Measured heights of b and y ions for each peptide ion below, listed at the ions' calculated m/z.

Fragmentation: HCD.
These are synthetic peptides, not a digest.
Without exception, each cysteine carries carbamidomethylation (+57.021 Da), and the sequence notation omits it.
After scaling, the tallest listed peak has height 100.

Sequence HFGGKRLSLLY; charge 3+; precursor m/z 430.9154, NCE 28
182.081 79 y1+
285.135 28 b2+
295.165 8 y2+
398.732 2 b7++
442.248 9 b8++
498.791 88 b9++
555.333 100 b10++
577.340 2 y10++
996.574 3 b9+

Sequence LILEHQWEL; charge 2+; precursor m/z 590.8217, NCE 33
132.102 65 y1+
227.175 100 b2+
261.145 6 y2+
340.259 6 b3+
460.753 3 b7++
469.302 4 b4+
525.274 5 b8++
575.282 9 y4+
606.361 24 b5+
712.341 45 y5+
734.420 69 b6+
841.384 14 y6+
920.499 46 b7+
954.468 68 y7+
1049.542 27 b8+
1067.552 13 y8+

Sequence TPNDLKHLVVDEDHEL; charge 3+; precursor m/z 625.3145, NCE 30
132.102 20 y1+
199.108 29 b2+
261.145 5 y2+
313.151 2 b3+
379.154 2 y6++
398.203 32 y3+
403.711 22 b7++
428.178 17 b4+
460.253 61 b8++
509.788 63 b9++
513.230 12 y4+
541.262 10 b5+
559.322 20 b10++
603.293 24 y10++
616.835 20 b11++
642.273 17 y5+
667.341 10 y11++
669.357 7 b6+
681.357 5 b12++
723.883 10 y12++
738.870 27 b13++
757.300 41 y6+
781.396 17 y13++
807.400 12 b14++
838.418 41 y14++
856.368 100 y7+
886.944 20 y15++
919.500 10 b8+
955.437 54 y8+
1018.568 2 b9+
1068.521 20 y9+
1205.580 7 y10+

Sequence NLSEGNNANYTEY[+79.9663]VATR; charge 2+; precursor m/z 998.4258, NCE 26
175.119 12 y1+
228.134 47 b2+
276.167 22 y2+
315.166 10 b3+
347.204 48 y3+
444.209 4 b4+
446.272 25 y4+
501.230 3 b5+
615.273 5 b6+
689.302 31 y5+
729.316 10 b7+
776.825 16 y13++
800.353 23 b8+
818.344 25 y6+
841.346 18 y14++
884.862 73 y15++
919.392 100 y7+
941.404 4 y16++
1077.460 11 b10+
1082.455 62 y8+
1178.507 6 b11+
1196.498 95 y9+
1267.535 48 y10+
1381.578 31 y11+
1495.621 14 y12+
1552.643 39 y13+
1681.685 9 y14+
1768.717 5 y15+

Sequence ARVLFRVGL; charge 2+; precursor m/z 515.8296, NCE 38
132.102 20 y1+
189.123 36 y2+
228.146 32 b2+
288.192 4 y3+
327.214 8 b3+
372.237 52 b6++
440.298 44 b4+
444.293 12 y4+
450.282 4 b8++
480.311 8 y8++
587.366 28 b5+
591.361 68 y5+
704.445 80 y6+
803.514 100 y7+

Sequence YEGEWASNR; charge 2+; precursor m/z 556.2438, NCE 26
175.119 2 y1+
289.162 2 y2+
293.113 46 b2+
317.159 2 y5++
350.135 9 b3+
376.194 13 y3+
447.231 24 y4+
474.712 1 y8++
479.177 10 b4+
633.310 41 y5+
665.257 3 b5+
736.294 2 b6+
762.353 7 y6+
819.374 100 y7+
948.417 14 y8+

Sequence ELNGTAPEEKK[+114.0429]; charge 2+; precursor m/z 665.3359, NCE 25
243.134 7 b2+
261.156 6 y1+
357.177 5 b3+
372.698 2 y5++
389.251 5 y2+
414.198 2 b4+
487.251 3 y8++
515.246 6 b5+
518.293 5 y3+
535.262 6 b10++
544.273 16 y9++
586.283 8 b6+
600.815 3 y10++
647.336 21 y4+
744.389 100 y5+
815.426 40 y6+
916.473 12 y7+
973.495 19 y8+
1069.516 2 b10+
1087.538 17 y9+